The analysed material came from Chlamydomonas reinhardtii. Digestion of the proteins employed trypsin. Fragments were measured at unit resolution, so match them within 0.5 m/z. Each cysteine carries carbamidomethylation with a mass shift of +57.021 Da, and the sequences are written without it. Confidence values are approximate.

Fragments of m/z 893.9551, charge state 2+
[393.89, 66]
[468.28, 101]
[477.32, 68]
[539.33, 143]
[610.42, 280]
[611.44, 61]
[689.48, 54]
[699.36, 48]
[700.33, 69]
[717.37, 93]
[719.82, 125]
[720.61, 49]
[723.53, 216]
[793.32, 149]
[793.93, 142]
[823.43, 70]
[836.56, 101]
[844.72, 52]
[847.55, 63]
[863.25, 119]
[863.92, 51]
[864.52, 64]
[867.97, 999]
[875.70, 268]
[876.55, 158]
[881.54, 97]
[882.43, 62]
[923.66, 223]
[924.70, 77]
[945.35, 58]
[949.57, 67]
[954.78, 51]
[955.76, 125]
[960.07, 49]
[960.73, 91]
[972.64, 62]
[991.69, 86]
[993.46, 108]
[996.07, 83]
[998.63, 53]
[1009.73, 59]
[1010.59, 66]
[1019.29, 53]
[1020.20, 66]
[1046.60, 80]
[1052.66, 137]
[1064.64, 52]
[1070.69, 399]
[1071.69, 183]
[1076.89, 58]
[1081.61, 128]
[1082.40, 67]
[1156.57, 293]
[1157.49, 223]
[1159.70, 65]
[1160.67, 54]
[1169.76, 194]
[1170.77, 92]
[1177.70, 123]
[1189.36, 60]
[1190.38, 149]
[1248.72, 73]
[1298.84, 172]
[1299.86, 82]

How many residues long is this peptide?
Length: 16 residues.

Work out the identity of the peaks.
mz,ion
468.28,y4
539.33,y5 +A
610.42,y6 +A
723.53,y7 +L
836.56,y8 +L
923.66,y9 +S
1070.69,y10 +F
1169.76,y11 +V
1298.84,y12 +E
717.37,b6
864.52,b7 +F
1064.64,b9 +SL
1177.70,b10 +L
1248.72,b11 +A
1052.66,y10-H2O
699.36,b6-H2O
700.33,b6-NH3
847.55,b7-NH3
1046.60,b9-H2O
1159.70,b10-H2O
689.48,a6
611.44,y6 13C
924.70,y9 13C
1071.69,y10 13C
1170.77,y11 13C
1299.86,y12 13C

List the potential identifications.
TSNWEVFSLLAATGYK
Confidence in the match: 0.99
Alternatives: nothing close